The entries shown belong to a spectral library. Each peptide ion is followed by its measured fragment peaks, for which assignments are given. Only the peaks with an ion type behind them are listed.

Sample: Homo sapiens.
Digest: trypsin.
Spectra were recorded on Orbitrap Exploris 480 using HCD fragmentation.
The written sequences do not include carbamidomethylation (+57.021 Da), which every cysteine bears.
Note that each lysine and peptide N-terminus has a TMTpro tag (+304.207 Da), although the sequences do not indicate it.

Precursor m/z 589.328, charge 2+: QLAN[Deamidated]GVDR
-----
112.087 : 3.7 [R-NH3 immonium]
158.092 : 6.2 [y1-NH3]
175.119 : 49.0 [y1]
273.119 : 10.1 [y2-NH3]
305.214 : 3.4 [cleaved tag]
405.277 : 3.5 [a1]
429.208 : 3.0 [y4-NH3]
433.272 : 17.3 [b1]
446.235 : 100.0 [y4]
518.361 : 2.2 [a2]
543.251 : 5.5 [y5-H2O]
544.234 : 5.5 [y5-NH3]
546.356 : 11.4 [b2]
561.262 : 21.4 [y5]
617.393 : 10.8 [b3]
632.298 : 4.2 [y6]
732.420 : 18.6 [b4]
745.383 : 5.8 [y7]
789.441 : 9.7 [b5]
888.509 : 2.6 [b6]
1003.537 : 5.9 [b7]
-----
Assignment confidence: 99%

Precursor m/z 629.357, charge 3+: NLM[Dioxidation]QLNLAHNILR
-----
110.071 : 41.9 [H immonium]
158.092 : 8.8 [y1-NH3]
175.119 : 62.8 [y1]
228.134 : 16.2 [LN internal]
252.108 : 10.1 [HN internal]
288.202 : 11.1 [y2]
305.214 : 14.3 [cleaved tag]
326.698 : 19.2 [y5++]
362.216 : 8.7 [y6++]
401.287 : 13.5 [y3]
419.258 : 35.8 [b1]
436.230 : 8.4 [NLAH internal]
504.346 : 10.2 [a2]
515.330 : 33.2 [y4]
532.341 : 100.0 [b2]
652.388 : 54.8 [y5]
695.370 : 89.8 [b3]
723.425 : 76.9 [y6]
795.435 : 16.1 [a4]
823.428 : 78.1 [b4]
836.508 : 43.8 [y7]
936.515 : 18.3 [b5]
950.552 : 59.8 [y8]
1050.557 : 18.9 [b6]
1063.635 : 16.8 [y9]
1191.693 : 8.8 [y10]
-----
Assignment confidence: 90%

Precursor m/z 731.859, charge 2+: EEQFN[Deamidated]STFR
-----
120.081 : 15.4 [F immonium]
158.092 : 5.1 [y1-NH3]
175.119 : 21.2 [y1]
305.160 : 7.0 [y2-NH3]
305.214 : 4.5 [cleaved tag]
322.187 : 3.9 [y2]
434.256 : 8.1 [b1]
492.255 : 3.5 [y4-H2O]
510.266 : 100.0 [y4]
563.298 : 5.9 [b2]
607.282 : 5.1 [y5-H2O]
608.263 : 3.1 [y5-NH3]
625.293 : 16.0 [y5]
691.356 : 12.1 [b3]
772.361 : 3.0 [y6]
810.428 : 2.8 [a4]
838.424 : 5.5 [b4]
900.419 : 5.4 [y7]
953.452 : 18.8 [b5]
1029.459 : 7.0 [y8]
-----
Assignment confidence: 99%

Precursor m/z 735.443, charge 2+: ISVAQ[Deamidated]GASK
-----
305.214 : 83.9 [cleaved tag]
390.303 : 48.5 [a1]
418.298 : 100.0 [b1]
451.319 : 66.2 [y1]
505.329 : 58.8 [b2]
538.351 : 56.7 [y2]
576.403 : 21.5 [a3]
586.387 : 23.1 [b3-H2O]
604.398 : 43.7 [b3]
609.388 : 17.1 [y3]
666.409 : 62.5 [y4]
675.434 : 40.3 [b4]
726.437 : 14.1 [prec-H2O++]
795.451 : 38.4 [y5]
804.477 : 61.7 [b5]
861.498 : 18.6 [b6]
866.486 : 69.2 [y6]
932.531 : 29.4 [b7]
965.557 : 21.3 [y7]
1019.569 : 11.9 [b8]
1052.589 : 62.3 [y8]
-----
Assignment confidence: 99%